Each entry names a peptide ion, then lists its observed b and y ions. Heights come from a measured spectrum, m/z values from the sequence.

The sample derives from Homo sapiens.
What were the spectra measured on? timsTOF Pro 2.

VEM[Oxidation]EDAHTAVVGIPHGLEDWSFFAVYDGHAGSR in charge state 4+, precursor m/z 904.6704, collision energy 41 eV
319.172 504 <y3>
350.162 301 <y7^2>
376.154 602 <b3>
390.210 319 <y4>
431.694 363 <y8^2>
481.228 1000 <y9^2>
527.268 186 <y5>
550.240 407 <b10^2>
584.290 283 <y6>
590.281 442 <y11^2>
599.774 292 <b11^2>
620.223 212 <b5>
628.285 239 <b12^2>
663.815 531 <y12^2>
699.317 646 <y7>
707.331 221 <y13^2>
828.319 212 <b7>
862.380 575 <y8>
886.935 460 <b17^2>
922.405 186 <y16^2>
951.457 186 <b18^2>
961.449 230 <y9>
1000.404 310 <b9>
1007.458 363 <y18^2>
1008.970 301 <b19^2>
1032.486 248 <y10>
1124.514 274 <y20^2>
1145.526 203 <b21^2>
1179.554 203 <y11>
1328.113 97 <b24^2>
1368.646 195 <b13>

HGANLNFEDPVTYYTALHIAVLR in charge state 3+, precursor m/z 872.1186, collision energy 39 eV
354.729 729 <y6^2>
380.168 541 <b4>
387.271 527 <y3>
446.790 824 <y8^2>
458.309 500 <y4>
493.252 541 <b5>
497.314 716 <y9^2>
499.720 527 <b9^2>
548.246 1000 <b10^2>
571.393 487 <y5>
578.846 392 <y10^2>
597.781 676 <b11^2>
607.295 676 <b6>
648.304 933 <b12^2>
660.377 662 <y11^2>
708.452 771 <y6>
710.901 852 <y12^2>
754.363 135 <b7>
808.962 622 <y14^2>
811.368 716 <b14^2>
821.536 311 <y7>
866.475 595 <y15^2>
883.406 149 <b8>
892.573 716 <y8>
897.410 689 <b16^2>
953.952 162 <b17^2>
993.620 378 <y9>
998.433 595 <b9>
1004.531 135 <y17^2>
1114.542 162 <b20^2>
1156.684 297 <y10>
1210.634 378 <y21^2>
1295.601 365 <b12>
1458.665 351 <b13>

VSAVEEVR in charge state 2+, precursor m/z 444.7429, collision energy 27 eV
258.145 239 <b3>
274.187 234 <y2>
357.213 221 <b4>
403.230 441 <y3>
532.273 406 <y4>
615.298 113 <b6>
631.341 406 <y5>
702.378 549 <y6>
789.410 1000 <y7>

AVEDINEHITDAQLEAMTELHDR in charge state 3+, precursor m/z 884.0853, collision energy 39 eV
290.146 213 <y2>
300.155 69 <b3>
385.693 293 <y6^2>
415.182 425 <b4>
427.205 632 <y3>
451.213 356 <y7^2>
486.732 471 <y8^2>
511.251 144 <b9^2>
528.266 218 <b5>
540.289 396 <y4>
551.253 253 <y9^2>
561.775 339 <b10^2>
607.795 328 <y10^2>
619.288 391 <b11^2>
642.309 190 <b6>
654.807 730 <b12^2>
669.331 195 <y5>
671.825 684 <y11^2>
707.343 575 <y12^2>
718.836 942 <b13^2>
764.857 247 <y13^2>
770.379 535 <y6>
771.352 287 <b7>
775.378 552 <b14^2>
815.380 259 <y14^2>
839.900 517 <b15^2>
871.923 195 <y15^2>
875.418 448 <b16^2>
901.420 1000 <y7>
908.411 69 <b8>
940.452 299 <y16^2>
940.938 552 <b17^2>
972.457 793 <y8>
991.462 201 <b18^2>
1004.973 236 <y17^2>
1021.495 385 <b9>
1055.984 57 <b19^2>
1061.995 299 <y18^2>
1101.499 558 <y9>
1118.537 138 <y19^2>
1122.543 149 <b10>
1176.050 57 <y20^2>
1214.583 201 <y10>
1237.570 287 <b11>
1238.568 63 <b22^2>
1240.572 213 <y21^2>
1308.607 259 <b12>
1436.665 57 <b13>

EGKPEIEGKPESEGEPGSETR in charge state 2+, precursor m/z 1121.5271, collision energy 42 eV
646.315 282 <y6>
654.346 318 <b6>
832.380 306 <y8>
968.505 1000 <b9>
1459.666 235 <y14>

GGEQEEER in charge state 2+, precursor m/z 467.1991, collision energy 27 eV
244.093 433 <b3>
304.162 450 <y2>
372.151 208 <b4>
433.204 683 <y3>
501.194 217 <b5>
562.247 708 <y4>
690.305 1000 <y5>
819.348 317 <y6>

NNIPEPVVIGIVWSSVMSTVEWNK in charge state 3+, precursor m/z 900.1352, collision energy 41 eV
229.093 900 <b2>
261.156 357 <y2>
342.177 386 <b3>
447.235 600 <y3>
568.273 357 <b5>
576.278 343 <y4>
590.787 329 <y10^2>
675.346 414 <y5>
727.343 1000 <y12^2>
776.394 343 <y6>
776.877 143 <y13^2>
863.426 314 <y7>
863.462 500 <b8>
976.546 471 <b9>
994.466 657 <y8>
1033.568 357 <b10>
1179.114 757 <y21^2>
1180.567 157 <y10>
1267.599 157 <y11>

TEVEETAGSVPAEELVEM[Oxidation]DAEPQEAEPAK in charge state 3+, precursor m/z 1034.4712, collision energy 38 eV
315.203 750 <y3>
435.222 708 <y8^2>
444.245 347 <y4>
459.209 375 <b4>
499.743 722 <y9^2>
515.282 292 <y5>
588.251 680 <b5>
644.325 320 <y6>
666.293 1000 <y12^2>
689.299 556 <b6>
730.814 611 <y13^2>
760.336 375 <b7>
780.348 597 <y14^2>
817.357 208 <b8>
869.436 486 <y8>
904.389 153 <b9>
965.933 750 <y17^2>
998.479 570 <y9>
1003.458 944 <b10>
1049.978 930 <y19^2>
1100.511 666 <b11>
1143.028 153 <y21^2>
1171.539 625 <y22^2>
1171.548 153 <b12>
1184.543 347 <y11>
1257.581 153 <y24^2>